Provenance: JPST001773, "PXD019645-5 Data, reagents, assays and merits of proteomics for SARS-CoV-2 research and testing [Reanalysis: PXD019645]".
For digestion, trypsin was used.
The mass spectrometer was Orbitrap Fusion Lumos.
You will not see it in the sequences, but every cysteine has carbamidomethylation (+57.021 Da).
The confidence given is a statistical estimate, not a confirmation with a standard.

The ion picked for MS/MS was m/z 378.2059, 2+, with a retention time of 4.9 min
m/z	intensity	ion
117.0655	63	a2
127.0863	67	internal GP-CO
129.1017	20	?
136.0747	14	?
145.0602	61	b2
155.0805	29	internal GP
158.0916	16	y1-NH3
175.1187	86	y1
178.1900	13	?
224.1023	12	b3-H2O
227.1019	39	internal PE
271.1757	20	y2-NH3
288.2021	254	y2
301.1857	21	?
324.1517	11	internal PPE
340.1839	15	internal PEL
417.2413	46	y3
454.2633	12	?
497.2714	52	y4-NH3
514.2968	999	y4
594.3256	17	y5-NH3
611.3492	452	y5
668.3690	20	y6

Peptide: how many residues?
It has 7 residues.

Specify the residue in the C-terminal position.
R = arginine.

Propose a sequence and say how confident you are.
SGPPELR
Confidence: 99%
Not ruled out: none